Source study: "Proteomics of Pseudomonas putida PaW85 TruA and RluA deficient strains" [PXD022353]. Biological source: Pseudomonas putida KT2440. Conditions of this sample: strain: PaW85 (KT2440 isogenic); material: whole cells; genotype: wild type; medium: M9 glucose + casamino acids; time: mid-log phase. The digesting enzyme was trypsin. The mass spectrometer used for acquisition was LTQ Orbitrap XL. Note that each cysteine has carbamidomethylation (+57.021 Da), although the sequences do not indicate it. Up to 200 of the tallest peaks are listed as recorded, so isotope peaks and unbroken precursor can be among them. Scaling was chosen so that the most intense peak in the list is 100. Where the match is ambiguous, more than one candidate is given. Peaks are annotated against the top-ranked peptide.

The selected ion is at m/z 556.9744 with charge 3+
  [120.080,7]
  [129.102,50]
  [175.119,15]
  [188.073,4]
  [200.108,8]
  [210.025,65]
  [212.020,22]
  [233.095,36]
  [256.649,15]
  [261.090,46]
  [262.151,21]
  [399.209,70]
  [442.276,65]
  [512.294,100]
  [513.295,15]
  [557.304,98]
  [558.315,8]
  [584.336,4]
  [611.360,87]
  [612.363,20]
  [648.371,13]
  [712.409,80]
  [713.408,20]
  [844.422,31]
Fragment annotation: y1 at 175.119, y2 at 262.151, y3 at 399.209, y3^2+ at 200.108, y4 at 512.294, y4^2+ at 256.649, y5 at 611.360, y6 at 712.409, y11^2+ at 648.371, y13^3+ at 513.295, b2 at 261.090, b7 at 844.422, a2 at 233.095, y5 isotope at 612.363, y6 isotope at 713.408
Best match: MELKLDNLTVIHSR
Estimated probability: 99%
Alternatives: none
Modifications: none; Formula: C72H125N21O22S; Calculated monoisotopic mass: 1667.9029 Da; Precursor error: -0.9 ppm; Bond coverage: 10 of 13; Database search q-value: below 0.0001; Taxon: Pseudomonas putida; Neutral mass: 1667.901 Da